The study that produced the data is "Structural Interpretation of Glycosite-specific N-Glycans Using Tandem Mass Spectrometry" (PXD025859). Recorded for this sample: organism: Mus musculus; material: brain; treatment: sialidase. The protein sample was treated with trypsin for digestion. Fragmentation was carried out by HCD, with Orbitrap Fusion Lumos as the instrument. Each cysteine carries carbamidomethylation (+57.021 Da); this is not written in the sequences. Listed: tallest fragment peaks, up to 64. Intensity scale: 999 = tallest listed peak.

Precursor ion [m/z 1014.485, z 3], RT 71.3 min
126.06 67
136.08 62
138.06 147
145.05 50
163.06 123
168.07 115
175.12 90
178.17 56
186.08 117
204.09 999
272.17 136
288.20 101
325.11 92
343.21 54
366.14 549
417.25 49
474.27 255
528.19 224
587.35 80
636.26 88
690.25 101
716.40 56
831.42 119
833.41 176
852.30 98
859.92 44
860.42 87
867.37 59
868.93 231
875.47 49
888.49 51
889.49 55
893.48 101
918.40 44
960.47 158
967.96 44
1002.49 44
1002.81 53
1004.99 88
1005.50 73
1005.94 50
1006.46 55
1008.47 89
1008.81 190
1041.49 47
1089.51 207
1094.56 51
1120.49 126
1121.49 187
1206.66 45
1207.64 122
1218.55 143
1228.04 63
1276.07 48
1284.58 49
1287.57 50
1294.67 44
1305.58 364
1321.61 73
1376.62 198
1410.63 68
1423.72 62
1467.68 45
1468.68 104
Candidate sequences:
- AVQ[Deamidated]HLQ[Deamidated]TISNLSENQASEEEDELGELR 0.85
Molecular formula: C125H201N35O53
Calculated monoisotopic mass: 3040.4109 Da
Share of listed intensity explained: 44%
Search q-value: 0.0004
Source protein: Protein phosphatase 1 regulatory subunit 1B (Ppp1r1b, Q60829)
Species: Mus musculus
Order not fixed by the main ion series: A1-I8, S9-N10, N14-Q15
Peak labels:
175.12,y1
288.20,y2
417.25,y3
474.27,y4
587.35,y5
716.40,y6
831.42,y7
960.47,y8
1089.51,y9
1218.55,y10
1305.58,y11
1376.62,y12
893.48,b8
1094.56,b10
1207.64,b11
1294.67,b12
1423.72,b13
833.41,b15 2+
868.93,b16 2+
1041.49,b19 2+
1228.04,b22 2+
1284.58,b23 2+
1287.57,y11-H2O
875.47,b8-H2O
859.92,b16-H2O 2+
860.42,b16-NH3 2+
967.96,b18-H2O 2+
1276.07,b23-NH3 2+
1008.47,precursor-H2O 3+
1008.81,precursor-NH3 3+